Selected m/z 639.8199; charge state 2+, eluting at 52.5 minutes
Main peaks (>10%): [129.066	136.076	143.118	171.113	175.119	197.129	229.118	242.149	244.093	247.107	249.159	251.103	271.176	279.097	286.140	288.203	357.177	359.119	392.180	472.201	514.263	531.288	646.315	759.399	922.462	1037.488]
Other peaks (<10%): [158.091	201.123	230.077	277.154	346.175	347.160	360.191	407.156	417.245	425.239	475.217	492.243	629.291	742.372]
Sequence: QLDSLPADYTR
Confidence in the match: high
Modifications: none
Mass error: +0.1 ppm
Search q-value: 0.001
Order not shown by the fragments: Q1-L2, S4-T10
Fragment annotation: imm. Y at 136.076; y1-17 at 158.091; y1 at 175.119; b2 at 242.149; b3 at 357.177; y8 at 922.462; y9 at 1037.488

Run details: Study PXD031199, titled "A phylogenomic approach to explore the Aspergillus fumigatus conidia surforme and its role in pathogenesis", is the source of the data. Trypsin shaving of 1e9 conidia for 5 min at 37 C, filtered, acidified, dried; nanoLC (C18, 90 min gradient) on Q Exactive HF, Top15 DDA, positive mode. Sample details: material: conidial surface peptides (trypsin shaving); medium: potato dextrose agar. Proteins were digested with trypsin. Mass spectrometer: Q Exactive HF.